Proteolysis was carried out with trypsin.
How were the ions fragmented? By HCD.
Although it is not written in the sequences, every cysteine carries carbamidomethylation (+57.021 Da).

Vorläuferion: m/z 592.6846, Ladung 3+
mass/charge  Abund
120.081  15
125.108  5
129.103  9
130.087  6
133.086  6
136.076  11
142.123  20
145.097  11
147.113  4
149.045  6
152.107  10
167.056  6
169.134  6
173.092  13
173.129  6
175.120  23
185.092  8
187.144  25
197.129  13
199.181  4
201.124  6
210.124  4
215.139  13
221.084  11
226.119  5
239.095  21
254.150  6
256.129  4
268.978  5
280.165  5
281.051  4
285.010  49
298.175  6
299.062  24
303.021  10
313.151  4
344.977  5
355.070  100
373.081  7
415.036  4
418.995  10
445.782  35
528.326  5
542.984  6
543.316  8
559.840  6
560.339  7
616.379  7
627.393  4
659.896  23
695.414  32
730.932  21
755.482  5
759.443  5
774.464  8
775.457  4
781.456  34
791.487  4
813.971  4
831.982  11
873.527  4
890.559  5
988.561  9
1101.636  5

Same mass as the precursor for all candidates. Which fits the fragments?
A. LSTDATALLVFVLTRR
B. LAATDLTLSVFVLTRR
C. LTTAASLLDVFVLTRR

Best fit: C
Totals of matched b and y ions: 6 for A, 5 for B and 12 for C.

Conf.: 99%
Identified fragments: 120.081 = imm. F, 145.097 = internal TA-CO, 173.092 = internal TA, 173.129 = internal SL-CO, 175.120 = y1, 187.144 = a2, 197.129 = b2-H2O, 201.124 = internal SL, 215.139 = b2, 298.175 = b3-H2O, 445.782 = y7 2+, 528.326 = y4-NH3, 559.840 = y9 2+, 560.339 = y9 2+ 13C, 616.379 = y10 2+, 627.393 = y5-NH3, 659.896 = y11 2+, 695.414 = y12 2+, 730.932 = y13 2+, 774.464 = y6-NH3, 781.456 = y14 2+, 791.487 = y6, 831.982 = y15 2+, 873.527 = y7-NH3, 890.559 = y7, 988.561 = y8-NH3, 1101.636 = y9-NH3